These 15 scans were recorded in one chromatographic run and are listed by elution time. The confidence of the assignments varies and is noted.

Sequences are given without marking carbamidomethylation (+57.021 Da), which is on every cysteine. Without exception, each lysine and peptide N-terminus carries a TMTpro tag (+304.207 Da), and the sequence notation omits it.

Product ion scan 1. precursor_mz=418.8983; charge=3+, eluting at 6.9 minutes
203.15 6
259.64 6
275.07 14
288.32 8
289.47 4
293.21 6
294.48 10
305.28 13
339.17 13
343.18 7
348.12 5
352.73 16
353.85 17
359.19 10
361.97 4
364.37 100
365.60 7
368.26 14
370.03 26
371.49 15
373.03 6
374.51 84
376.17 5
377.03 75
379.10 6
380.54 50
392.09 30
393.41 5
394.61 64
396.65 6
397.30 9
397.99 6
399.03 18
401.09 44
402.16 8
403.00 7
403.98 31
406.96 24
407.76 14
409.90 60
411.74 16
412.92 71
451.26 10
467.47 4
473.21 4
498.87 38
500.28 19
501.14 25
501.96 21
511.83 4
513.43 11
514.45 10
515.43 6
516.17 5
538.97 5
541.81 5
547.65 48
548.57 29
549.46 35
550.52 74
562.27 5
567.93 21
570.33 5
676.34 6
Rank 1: no confident match

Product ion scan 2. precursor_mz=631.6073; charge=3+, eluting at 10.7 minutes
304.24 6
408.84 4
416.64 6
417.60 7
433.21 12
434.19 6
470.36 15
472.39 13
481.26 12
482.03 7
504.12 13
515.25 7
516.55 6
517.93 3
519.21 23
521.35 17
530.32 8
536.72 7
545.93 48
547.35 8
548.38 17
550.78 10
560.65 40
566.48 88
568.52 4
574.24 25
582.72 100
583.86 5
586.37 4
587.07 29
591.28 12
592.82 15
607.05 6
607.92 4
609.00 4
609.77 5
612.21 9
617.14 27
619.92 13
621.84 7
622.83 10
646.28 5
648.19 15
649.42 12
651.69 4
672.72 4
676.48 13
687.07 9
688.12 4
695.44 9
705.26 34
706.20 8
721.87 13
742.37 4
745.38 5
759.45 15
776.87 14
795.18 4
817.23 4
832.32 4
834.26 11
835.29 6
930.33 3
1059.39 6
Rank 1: ELES[Phospho]SEEGGSAEER
Probability correct: 0.70
Alternatives: ELESS[Phospho]EEGGSAEER [0.30]
Fragment ions, assuming the first:
304.24 6 y2
408.84 4 ?
416.64 6 ?
417.60 7 y8^2+
433.21 12 y3
434.19 6 ?
470.36 15 ?
472.39 13 ?
481.26 12 ?
482.03 7 ?
504.12 13 y4
515.25 7 ?
516.55 6 ?
517.93 3 ?
519.21 23 a2
521.35 17 ?
530.32 8 ?
536.72 7 ?
545.93 48 b7-H3PO4^2+
547.35 8 b2
548.38 17 ?
550.78 10 ?
560.65 40 y11-H3PO4^2+
566.48 88 ?
568.52 4 ?
574.24 25 b8-H3PO4^2+ or y5-NH3
582.72 100 ?
583.86 5 ?
586.37 4 ?
587.07 29 ?
591.28 12 y5
592.82 15 ?
607.05 6 ?
607.92 4 ?
609.00 4 ?
609.77 5 ?
612.21 9 ?
617.14 27 ?
619.92 13 ?
621.84 7 ?
622.83 10 ?
646.28 5 b10-H3PO4^2+
648.19 15 y6
649.42 12 ?
651.69 4 ?
672.72 4 ?
676.48 13 b3
687.07 9 ?
688.12 4 ?
695.44 9 b10^2+
705.26 34 y7
706.20 8 y7 isotope
721.87 13 ?
742.37 4 ?
745.38 5 b4-H3PO4
759.45 15 ?
776.87 14 ?
795.18 4 ?
817.23 4 ?
832.32 4 b5-H3PO4
834.26 11 y8
835.29 6 y8 isotope
930.33 3 b5
1059.39 6 b6

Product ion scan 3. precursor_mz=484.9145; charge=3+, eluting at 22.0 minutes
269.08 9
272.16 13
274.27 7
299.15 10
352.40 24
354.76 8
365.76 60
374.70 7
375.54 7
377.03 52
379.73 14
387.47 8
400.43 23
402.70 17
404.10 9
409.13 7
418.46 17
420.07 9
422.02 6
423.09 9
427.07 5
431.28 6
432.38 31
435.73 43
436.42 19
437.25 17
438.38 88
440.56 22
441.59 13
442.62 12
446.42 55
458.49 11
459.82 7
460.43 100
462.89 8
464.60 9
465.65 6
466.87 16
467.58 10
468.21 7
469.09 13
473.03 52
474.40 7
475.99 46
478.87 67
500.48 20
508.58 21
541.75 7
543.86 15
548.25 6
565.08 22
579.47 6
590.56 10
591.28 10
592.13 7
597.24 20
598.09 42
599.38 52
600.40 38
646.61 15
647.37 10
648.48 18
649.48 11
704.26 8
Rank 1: no peptide assigned

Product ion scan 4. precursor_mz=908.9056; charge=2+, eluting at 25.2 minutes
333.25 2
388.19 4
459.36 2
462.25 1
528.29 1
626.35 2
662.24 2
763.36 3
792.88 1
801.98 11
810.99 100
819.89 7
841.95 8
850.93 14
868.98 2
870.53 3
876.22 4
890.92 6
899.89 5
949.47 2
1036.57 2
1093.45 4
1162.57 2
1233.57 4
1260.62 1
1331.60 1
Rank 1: T[Phospho]AS[Phospho]GSSVTSLEGTR
Probability correct: 0.90
Protein: Protein NDRG1 (Ndrg1, Q62433)
Fragment ions:
333.25 2 y3
388.19 4 ?
459.36 2 b2-H3PO4
462.25 1 y4
528.29 1 ?
626.35 2 b3-H3PO4
662.24 2 y6
763.36 3 ?
792.88 1 ?
801.98 11 ?
810.99 100 ?
819.89 7 ?
841.95 8 ?
850.93 14 ?
868.98 2 ?
870.53 3 ?
876.22 4 ?
890.92 6 ?
899.89 5 precursor-H2O^2+
949.47 2 y9
1036.57 2 y10
1093.45 4 y11
1162.57 2 y12-H3PO4
1233.57 4 y13-H3PO4
1260.62 1 ?
1331.60 1 y13

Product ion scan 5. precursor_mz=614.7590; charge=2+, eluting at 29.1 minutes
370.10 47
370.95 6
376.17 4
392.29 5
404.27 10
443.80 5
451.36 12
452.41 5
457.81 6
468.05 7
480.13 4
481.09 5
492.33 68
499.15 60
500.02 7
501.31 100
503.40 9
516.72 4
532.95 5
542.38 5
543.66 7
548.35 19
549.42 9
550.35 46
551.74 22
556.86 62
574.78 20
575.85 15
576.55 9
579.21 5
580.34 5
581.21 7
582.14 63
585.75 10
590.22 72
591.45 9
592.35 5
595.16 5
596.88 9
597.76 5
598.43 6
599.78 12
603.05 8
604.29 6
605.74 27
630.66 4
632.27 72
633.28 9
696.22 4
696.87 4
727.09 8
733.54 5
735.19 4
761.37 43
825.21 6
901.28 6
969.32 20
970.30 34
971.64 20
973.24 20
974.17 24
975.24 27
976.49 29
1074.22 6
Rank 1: unidentified

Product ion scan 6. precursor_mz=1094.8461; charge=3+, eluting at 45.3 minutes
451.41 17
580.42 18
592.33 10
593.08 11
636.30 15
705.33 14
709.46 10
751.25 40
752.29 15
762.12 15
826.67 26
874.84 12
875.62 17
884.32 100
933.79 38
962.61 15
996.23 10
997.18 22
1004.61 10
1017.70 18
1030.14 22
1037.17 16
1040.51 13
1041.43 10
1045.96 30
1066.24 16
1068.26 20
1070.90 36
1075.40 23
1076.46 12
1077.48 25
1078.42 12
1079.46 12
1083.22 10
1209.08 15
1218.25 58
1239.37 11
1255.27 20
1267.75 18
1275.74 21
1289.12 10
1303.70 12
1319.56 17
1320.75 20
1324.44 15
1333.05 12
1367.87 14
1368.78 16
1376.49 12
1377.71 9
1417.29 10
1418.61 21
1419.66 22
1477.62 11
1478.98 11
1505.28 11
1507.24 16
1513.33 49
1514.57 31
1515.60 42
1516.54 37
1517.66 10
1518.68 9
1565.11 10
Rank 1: unassigned

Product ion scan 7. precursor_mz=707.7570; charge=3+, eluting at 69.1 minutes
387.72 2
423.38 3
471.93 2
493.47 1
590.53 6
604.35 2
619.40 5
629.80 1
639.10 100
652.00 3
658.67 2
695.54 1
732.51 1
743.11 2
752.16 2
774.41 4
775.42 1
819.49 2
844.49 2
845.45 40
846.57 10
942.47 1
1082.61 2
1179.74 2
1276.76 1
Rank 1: DAQHASAPGVKK
Probability correct: 0.35
Fragment ions:
387.72 2 ?
423.38 3 ?
471.93 2 ?
493.47 1 ?
590.53 6 ?
604.35 2 y6^2+
619.40 5 b3
629.80 1 ?
639.10 100 y7-H2O^2+
652.00 3 ?
658.67 2 ?
695.54 1 ?
732.51 1 ?
743.11 2 ?
752.16 2 y9^2+
774.41 4 ?
775.42 1 ?
819.49 2 ?
844.49 2 ?
845.45 40 ?
846.57 10 ?
942.47 1 ?
1082.61 2 b8
1179.74 2 ?
1276.76 1 ?

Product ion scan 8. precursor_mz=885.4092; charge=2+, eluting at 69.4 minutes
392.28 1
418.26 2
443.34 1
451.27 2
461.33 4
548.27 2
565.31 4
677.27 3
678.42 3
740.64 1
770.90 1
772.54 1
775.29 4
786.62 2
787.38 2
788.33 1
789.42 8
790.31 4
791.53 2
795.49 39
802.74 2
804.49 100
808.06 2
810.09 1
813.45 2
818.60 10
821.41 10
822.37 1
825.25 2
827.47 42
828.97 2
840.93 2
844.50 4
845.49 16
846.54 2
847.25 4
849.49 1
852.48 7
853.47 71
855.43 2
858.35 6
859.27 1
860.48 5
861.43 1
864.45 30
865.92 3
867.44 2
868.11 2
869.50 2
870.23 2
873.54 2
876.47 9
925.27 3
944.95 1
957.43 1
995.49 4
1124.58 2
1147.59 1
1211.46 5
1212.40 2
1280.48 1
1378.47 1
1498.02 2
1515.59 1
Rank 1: SS[Phospho]SELGM[Oxidation]IFNER
Probability correct: 0.80
Alternatives: SSS[Phospho]ELGM[Oxidation]IFNER [0.05]
Protein: Polypeptide N-acetylgalactosaminyltransferase 11 (Galnt11, Q921L8)
Fragment ions, assuming the first:
392.28 1 ?
418.26 2 y3
443.34 1 ?
451.27 2 ?
461.33 4 b2-H3PO4
548.27 2 ?
565.31 4 y4
677.27 3 b4-H3PO4
678.42 3 y5
740.64 1 ?
770.90 1 ?
772.54 1 ?
775.29 4 b4
786.62 2 ?
787.38 2 ?
788.33 1 ?
789.42 8 ?
790.31 4 ?
791.53 2 ?
795.49 39 ?
802.74 2 ?
804.49 100 ?
808.06 2 ?
810.09 1 ?
813.45 2 ?
818.60 10 ?
821.41 10 ?
822.37 1 ?
825.25 2 ?
827.47 42 ?
828.97 2 ?
840.93 2 ?
844.50 4 ?
845.49 16 ?
846.54 2 ?
847.25 4 ?
849.49 1 ?
852.48 7 ?
853.47 71 ?
855.43 2 ?
858.35 6 ?
859.27 1 ?
860.48 5 a5
861.43 1 ?
864.45 30 ?
865.92 3 ?
867.44 2 ?
868.11 2 ?
869.50 2 ?
870.23 2 ?
873.54 2 ?
876.47 9 precursor-H2O^2+
925.27 3 ?
944.95 1 ?
957.43 1 ?
995.49 4 y8
1124.58 2 ?
1147.59 1 ?
1211.46 5 y10
1212.40 2 y10 isotope
1280.48 1 ?
1378.47 1 ?
1498.02 2 ?
1515.59 1 ?

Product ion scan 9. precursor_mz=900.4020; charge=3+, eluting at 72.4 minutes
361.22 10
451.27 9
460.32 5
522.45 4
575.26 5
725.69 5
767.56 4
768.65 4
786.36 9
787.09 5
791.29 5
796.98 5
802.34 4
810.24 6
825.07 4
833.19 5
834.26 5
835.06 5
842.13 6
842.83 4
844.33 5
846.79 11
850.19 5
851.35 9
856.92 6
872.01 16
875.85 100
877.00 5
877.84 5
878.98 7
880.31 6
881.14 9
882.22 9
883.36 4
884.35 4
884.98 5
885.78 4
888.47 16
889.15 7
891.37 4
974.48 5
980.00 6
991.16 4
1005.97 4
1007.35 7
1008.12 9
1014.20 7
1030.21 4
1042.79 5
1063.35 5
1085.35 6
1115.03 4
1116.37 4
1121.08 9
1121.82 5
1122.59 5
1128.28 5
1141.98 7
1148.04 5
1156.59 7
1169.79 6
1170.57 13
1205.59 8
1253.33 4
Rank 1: SQSSSLLDMGNM[Oxidation]SAS[Phospho]DLDVADR
Probability correct: 0.65
Alternatives: SQSSSLLDMGNM[Oxidation]S[Phospho]ASDLDVADR [0.10]; SQSSSLLDM[Oxidation]GNMS[Phospho]ASDLDVADR [0.10]
Protein: Exocyst complex component 1 (Exoc1, Q8R3S6)
Fragment ions, assuming the first:
361.22 10 y3
451.27 9 ?
460.32 5 y4
522.45 4 ?
575.26 5 y5
725.69 5 ?
767.56 4 ?
768.65 4 ?
786.36 9 b12^2+ or y7-NH3
787.09 5 ?
791.29 5 ?
796.98 5 ?
802.34 4 ?
810.24 6 ?
825.07 4 ?
833.19 5 ?
834.26 5 ?
835.06 5 ?
842.13 6 ?
842.83 4 ?
844.33 5 ?
846.79 11 y15^2+
850.19 5 ?
851.35 9 ?
856.92 6 ?
872.01 16 ?
875.85 100 ?
877.00 5 ?
877.84 5 ?
878.98 7 ?
880.31 6 ?
881.14 9 ?
882.22 9 ?
883.36 4 ?
884.35 4 ?
884.98 5 ?
885.78 4 ?
888.47 16 ?
889.15 7 ?
891.37 4 ?
974.48 5 ?
980.00 6 ?
991.16 4 ?
1005.97 4 ?
1007.35 7 ?
1008.12 9 ?
1014.20 7 ?
1030.21 4 ?
1042.79 5 ?
1063.35 5 ?
1085.35 6 ?
1115.03 4 ?
1116.37 4 ?
1121.08 9 ?
1121.82 5 ?
1122.59 5 b8
1128.28 5 ?
1141.98 7 ?
1148.04 5 ?
1156.59 7 b20-H3PO4^2+
1169.79 6 ?
1170.57 13 ?
1205.59 8 b20^2+
1253.33 4 ?

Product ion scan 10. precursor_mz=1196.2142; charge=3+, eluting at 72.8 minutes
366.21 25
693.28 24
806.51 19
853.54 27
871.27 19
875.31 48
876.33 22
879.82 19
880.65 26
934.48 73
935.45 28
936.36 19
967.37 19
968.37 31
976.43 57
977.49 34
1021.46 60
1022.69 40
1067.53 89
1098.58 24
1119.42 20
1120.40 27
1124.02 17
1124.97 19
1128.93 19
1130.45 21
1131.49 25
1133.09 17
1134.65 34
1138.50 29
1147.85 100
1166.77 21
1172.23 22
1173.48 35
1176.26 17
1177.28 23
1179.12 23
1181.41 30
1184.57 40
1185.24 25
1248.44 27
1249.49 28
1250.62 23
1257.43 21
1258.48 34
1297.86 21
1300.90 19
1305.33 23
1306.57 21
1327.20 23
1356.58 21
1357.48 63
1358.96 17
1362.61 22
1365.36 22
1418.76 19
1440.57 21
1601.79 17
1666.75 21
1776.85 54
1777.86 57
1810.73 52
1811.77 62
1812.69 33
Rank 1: SSVDIQSPEGGDNSVPLS[Phospho]SIEQTPNEESSNV
Probability correct: 0.35
Alternatives: SSVDIQSPEGGDNSVPLSS[Phospho]IEQTPNEESSNV [0.35]; SSVDIQSPEGGDNS[Phospho]VPLSSIEQTPNEESSNV [0.10]
Fragment ions, assuming the first:
366.21 25 ?
693.28 24 b4
806.51 19 b5
853.54 27 ?
871.27 19 ?
875.31 48 y8
876.33 22 y8 isotope
879.82 19 b15-H2O^2+
880.65 26 ?
934.48 73 b6
935.45 28 b6 isotope
936.36 19 ?
967.37 19 ?
968.37 31 ?
976.43 57 y9
977.49 34 y9 isotope
1021.46 60 b7
1022.69 40 ?
1067.53 89 ?
1098.58 24 ?
1119.42 20 ?
1120.40 27 ?
1124.02 17 ?
1124.97 19 ?
1128.93 19 ?
1130.45 21 ?
1131.49 25 ?
1133.09 17 ?
1134.65 34 ?
1138.50 29 ?
1147.85 100 ?
1166.77 21 ?
1172.23 22 ?
1173.48 35 ?
1176.26 17 ?
1177.28 23 ?
1179.12 23 ?
1181.41 30 ?
1184.57 40 ?
1185.24 25 ?
1248.44 27 ?
1249.49 28 ?
1250.62 23 ?
1257.43 21 b22-H3PO4^2+
1258.48 34 ?
1297.86 21 ?
1300.90 19 ?
1305.33 23 ?
1306.57 21 ?
1327.20 23 ?
1356.58 21 b23^2+
1357.48 63 ?
1358.96 17 ?
1362.61 22 ?
1365.36 22 ?
1418.76 19 ?
1440.57 21 ?
1601.79 17 ?
1666.75 21 ?
1776.85 54 b15
1777.86 57 b15 isotope
1810.73 52 y16
1811.77 62 y16 isotope
1812.69 33 ?

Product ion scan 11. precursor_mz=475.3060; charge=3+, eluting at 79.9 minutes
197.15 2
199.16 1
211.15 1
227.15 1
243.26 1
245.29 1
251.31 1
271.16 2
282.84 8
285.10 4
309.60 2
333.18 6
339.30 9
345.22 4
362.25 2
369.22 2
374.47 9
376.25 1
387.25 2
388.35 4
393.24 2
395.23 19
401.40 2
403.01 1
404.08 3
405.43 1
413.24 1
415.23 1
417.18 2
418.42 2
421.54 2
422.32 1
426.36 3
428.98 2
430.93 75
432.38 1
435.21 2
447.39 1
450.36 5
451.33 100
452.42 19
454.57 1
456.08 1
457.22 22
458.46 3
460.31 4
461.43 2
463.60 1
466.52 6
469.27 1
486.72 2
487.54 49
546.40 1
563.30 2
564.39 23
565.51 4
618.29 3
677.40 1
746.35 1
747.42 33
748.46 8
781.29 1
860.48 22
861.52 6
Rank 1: EALELLK
Probability correct: 0.55
Alternatives: AIEELLK [0.10]
Fragment ions, assuming the first:
197.15 2 ?
199.16 1 ?
211.15 1 ?
227.15 1 ?
243.26 1 ?
245.29 1 ?
251.31 1 ?
271.16 2 ?
282.84 8 y2^2+
285.10 4 ?
309.60 2 ?
333.18 6 ?
339.30 9 y3^2+
345.22 4 ?
362.25 2 ?
369.22 2 ?
374.47 9 b4^2+
376.25 1 ?
387.25 2 ?
388.35 4 ?
393.24 2 ?
395.23 19 y4-NH3^2+ or y4-H2O^2+
401.40 2 ?
403.01 1 ?
404.08 3 ?
405.43 1 ?
413.24 1 ?
415.23 1 ?
417.18 2 ?
418.42 2 ?
421.54 2 ?
422.32 1 ?
426.36 3 ?
428.98 2 ?
430.93 75 b5^2+
432.38 1 ?
435.21 2 ?
447.39 1 ?
450.36 5 ?
451.33 100 y1
452.42 19 y1 isotope
454.57 1 ?
456.08 1 ?
457.22 22 ?
458.46 3 ?
460.31 4 y5^2+
461.43 2 ?
463.60 1 ?
466.52 6 ?
469.27 1 ?
486.72 2 ?
487.54 49 b6^2+
546.40 1 ?
563.30 2 ?
564.39 23 y2
565.51 4 y2 isotope
618.29 3 b3
677.40 1 ?
746.35 1 ?
747.42 33 b4
748.46 8 b4 isotope
781.29 1 ?
860.48 22 b5
861.52 6 b5 isotope

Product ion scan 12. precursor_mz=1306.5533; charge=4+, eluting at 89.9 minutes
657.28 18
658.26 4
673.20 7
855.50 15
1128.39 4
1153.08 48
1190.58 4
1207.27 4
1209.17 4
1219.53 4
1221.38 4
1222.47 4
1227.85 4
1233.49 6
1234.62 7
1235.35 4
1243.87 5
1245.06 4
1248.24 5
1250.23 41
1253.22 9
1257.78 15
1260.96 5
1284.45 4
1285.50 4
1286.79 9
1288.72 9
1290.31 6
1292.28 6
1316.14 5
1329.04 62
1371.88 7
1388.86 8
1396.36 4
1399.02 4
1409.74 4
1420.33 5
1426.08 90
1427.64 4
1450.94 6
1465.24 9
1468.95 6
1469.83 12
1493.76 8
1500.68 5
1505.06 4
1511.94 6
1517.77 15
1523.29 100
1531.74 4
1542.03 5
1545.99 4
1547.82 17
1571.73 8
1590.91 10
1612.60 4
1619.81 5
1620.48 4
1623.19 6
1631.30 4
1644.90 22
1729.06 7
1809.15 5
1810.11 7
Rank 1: unassigned

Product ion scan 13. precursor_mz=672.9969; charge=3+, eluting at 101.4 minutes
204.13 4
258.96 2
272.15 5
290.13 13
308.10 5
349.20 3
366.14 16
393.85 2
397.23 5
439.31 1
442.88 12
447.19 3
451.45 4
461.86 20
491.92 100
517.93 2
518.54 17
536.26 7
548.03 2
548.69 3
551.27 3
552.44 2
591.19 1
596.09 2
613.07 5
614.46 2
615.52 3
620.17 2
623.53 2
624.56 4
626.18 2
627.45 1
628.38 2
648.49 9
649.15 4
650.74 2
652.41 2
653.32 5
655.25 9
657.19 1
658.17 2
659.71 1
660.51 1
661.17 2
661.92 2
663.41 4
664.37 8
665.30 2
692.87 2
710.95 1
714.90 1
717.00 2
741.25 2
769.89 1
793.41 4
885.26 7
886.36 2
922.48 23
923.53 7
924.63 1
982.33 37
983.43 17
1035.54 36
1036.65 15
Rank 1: VFLEELPPAT[Phospho]PS[Phospho]PR
Probability correct: 0.99
Protein: Sodium-dependent phosphate transport protein 2A (Slc34a1, Q60825)
Fragment ions:
204.13 4 ?
258.96 2 ?
272.15 5 y2
290.13 13 ?
308.10 5 ?
349.20 3 ?
366.14 16 ?
393.85 2 ?
397.23 5 ?
439.31 1 ?
442.88 12 y8-H3PO4^2+ or y7^2+
447.19 3 ?
451.45 4 ?
461.86 20 b5^2+
491.92 100 y8^2+
517.93 2 ?
518.54 17 b6^2+
536.26 7 y4
548.03 2 ?
548.69 3 ?
551.27 3 b2
552.44 2 ?
591.19 1 ?
596.09 2 ?
613.07 5 ?
614.46 2 ?
615.52 3 b8^2+
620.17 2 ?
623.53 2 ?
624.56 4 ?
626.18 2 ?
627.45 1 ?
628.38 2 ?
648.49 9 ?
649.15 4 ?
650.74 2 b9^2+
652.41 2 ?
653.32 5 ?
655.25 9 ?
657.19 1 ?
658.17 2 ?
659.71 1 ?
660.51 1 ?
661.17 2 ?
661.92 2 ?
663.41 4 ?
664.37 8 b3
665.30 2 b3 isotope
692.87 2 ?
710.95 1 ?
714.90 1 ?
717.00 2 ?
741.25 2 ?
769.89 1 ?
793.41 4 b4
885.26 7 y7
886.36 2 y7 isotope
922.48 23 b5
923.53 7 b5 isotope
924.63 1 ?
982.33 37 y8
983.43 17 y8 isotope
1035.54 36 b6
1036.65 15 b6 isotope

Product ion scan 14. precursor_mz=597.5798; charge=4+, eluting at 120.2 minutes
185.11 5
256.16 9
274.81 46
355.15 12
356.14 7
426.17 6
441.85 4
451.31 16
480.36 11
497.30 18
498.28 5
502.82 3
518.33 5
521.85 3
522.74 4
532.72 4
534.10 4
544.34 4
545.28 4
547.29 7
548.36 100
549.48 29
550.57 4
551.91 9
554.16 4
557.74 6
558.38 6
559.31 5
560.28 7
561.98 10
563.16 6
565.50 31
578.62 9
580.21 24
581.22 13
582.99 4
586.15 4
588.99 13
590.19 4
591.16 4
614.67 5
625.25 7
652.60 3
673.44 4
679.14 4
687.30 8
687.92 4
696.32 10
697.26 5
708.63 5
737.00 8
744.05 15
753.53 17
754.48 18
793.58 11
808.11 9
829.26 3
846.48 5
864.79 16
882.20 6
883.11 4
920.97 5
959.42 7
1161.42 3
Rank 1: unidentified

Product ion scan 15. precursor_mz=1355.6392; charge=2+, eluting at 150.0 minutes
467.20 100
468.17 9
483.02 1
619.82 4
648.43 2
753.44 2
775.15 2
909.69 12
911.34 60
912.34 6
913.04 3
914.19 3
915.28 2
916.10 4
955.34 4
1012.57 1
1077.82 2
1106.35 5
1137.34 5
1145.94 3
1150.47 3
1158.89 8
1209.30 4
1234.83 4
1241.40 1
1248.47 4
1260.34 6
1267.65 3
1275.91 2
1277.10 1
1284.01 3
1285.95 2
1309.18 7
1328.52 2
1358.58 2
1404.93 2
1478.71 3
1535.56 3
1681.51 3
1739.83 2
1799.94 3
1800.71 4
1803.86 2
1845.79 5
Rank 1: no reliable match

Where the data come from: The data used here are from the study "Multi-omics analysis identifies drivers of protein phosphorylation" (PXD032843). Species of origin: Mus musculus. The digest was prepared with trypsin. Peptides were fragmented with CID. Fragment masses are of low resolution, good to about 0.5 m/z.